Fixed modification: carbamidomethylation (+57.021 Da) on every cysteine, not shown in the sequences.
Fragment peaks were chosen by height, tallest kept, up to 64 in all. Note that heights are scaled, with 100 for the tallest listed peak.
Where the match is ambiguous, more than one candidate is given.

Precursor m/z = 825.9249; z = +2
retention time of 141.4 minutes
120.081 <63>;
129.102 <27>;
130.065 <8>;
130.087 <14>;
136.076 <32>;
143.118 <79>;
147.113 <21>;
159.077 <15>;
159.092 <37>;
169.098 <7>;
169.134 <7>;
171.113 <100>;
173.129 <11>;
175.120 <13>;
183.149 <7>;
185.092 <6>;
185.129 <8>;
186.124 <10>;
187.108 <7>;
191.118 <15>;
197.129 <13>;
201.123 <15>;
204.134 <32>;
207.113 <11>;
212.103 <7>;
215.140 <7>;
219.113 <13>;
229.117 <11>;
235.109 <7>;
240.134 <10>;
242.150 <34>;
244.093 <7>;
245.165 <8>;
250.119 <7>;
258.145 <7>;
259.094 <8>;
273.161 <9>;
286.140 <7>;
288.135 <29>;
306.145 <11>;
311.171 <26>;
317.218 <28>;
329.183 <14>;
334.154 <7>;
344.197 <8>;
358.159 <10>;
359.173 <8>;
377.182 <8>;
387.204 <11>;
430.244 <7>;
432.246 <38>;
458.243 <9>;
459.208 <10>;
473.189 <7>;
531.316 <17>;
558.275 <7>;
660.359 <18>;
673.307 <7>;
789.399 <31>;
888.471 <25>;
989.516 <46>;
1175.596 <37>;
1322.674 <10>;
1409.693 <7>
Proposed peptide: AVASFWTVEEVDLGK 99%
PTMs: none
Molecular formula: C76H115N17O24
Explained intensity: 81%
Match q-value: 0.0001
Protein: Ribonucleoside-diphosphate reductase small chain (rnr-2, P42170)
Organism: Caenorhabditis elegans
Stretches of unproven order: A1-V2
Fragment assignments: 120.081 -> immonium F; 129.102 -> y1-H2O; 130.087 -> y1-NH3; 143.118 -> a2; 147.113 -> y1; 159.077 -> internal AS; 159.092 -> immonium W; 171.113 -> b2; 173.129 -> internal TV-CO; 186.124 -> y2-H2O; 187.108 -> y2-NH3; 201.123 -> internal TV; 204.134 -> y2; 207.113 -> internal SF-CO; 229.117 -> internal VE; 235.109 -> internal SF; 240.134 -> internal VAS-H2O; 242.150 -> b3; 258.145 -> internal VAS; 259.094 -> internal EE; 286.140 -> internal DLG; 288.135 -> internal WT; 306.145 -> internal ASF; 311.171 -> b4-H2O; 317.218 -> y3; 329.183 -> b4; 334.154 -> internal FW; 358.159 -> internal VEE; 387.204 -> internal WTV; 432.246 -> y4; 458.243 -> b5-H2O; 459.208 -> internal TVEE; 473.189 -> internal EEVD; 531.316 -> y5; 660.359 -> y6; 789.399 -> y7; 888.471 -> y8; 989.516 -> y9; 1175.596 -> y10; 1322.674 -> y11; 1409.693 -> y12

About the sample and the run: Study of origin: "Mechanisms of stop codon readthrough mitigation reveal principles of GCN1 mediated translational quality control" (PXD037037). Organisms in this study: Caenorhabditis elegans and Homo sapiens. Enzyme used for proteolysis: trypsin. Fragmentation was carried out by HCD, with Q Exactive HF as the instrument.